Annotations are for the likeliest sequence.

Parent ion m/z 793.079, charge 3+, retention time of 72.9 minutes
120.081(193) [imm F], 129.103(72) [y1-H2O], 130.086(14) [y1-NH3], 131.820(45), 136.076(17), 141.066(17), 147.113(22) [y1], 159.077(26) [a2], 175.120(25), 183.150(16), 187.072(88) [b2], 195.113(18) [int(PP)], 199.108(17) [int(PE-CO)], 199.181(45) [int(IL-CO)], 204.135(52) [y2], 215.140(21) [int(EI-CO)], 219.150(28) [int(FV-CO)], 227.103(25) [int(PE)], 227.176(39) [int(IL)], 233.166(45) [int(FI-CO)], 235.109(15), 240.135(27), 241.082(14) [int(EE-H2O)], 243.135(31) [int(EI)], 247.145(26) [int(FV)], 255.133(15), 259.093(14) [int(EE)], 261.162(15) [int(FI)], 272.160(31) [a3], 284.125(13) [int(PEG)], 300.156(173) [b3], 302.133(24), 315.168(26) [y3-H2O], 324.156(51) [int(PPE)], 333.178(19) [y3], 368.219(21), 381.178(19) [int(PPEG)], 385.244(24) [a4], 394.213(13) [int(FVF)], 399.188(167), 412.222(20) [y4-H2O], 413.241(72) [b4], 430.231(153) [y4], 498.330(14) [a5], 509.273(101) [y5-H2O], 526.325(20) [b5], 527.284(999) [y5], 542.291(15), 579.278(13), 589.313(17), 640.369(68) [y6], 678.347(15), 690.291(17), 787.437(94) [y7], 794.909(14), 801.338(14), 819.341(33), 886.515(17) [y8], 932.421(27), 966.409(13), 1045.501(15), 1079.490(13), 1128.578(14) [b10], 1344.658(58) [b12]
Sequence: GEILLEEEKSTDFVFIPPEGK, very strong, 99%
Modified residues: none | Molecular formula: C109H169N23O36 | Theoretical neutral mass: 2376.2101 Da | Bond coverage: 14 of 20 | Measured neutral mass: 2376.215 Da | Residues whose order the peaks leave open: G1-E2, E6-S10, T11-D12

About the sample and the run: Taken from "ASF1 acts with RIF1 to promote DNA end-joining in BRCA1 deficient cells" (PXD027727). The sample was sourced from Homo sapiens. Experimental condition: strain: HEK293T; material: cells; genotype: SFB tag knock-in at endogenous RIF1 N-terminus; treatment: bait: SFB-RIF1; extract: soluble fraction, tandem affinity purification. The digest was prepared with trypsin. For these measurements the instrument was Q Exactive HF and fragmentation was done by HCD.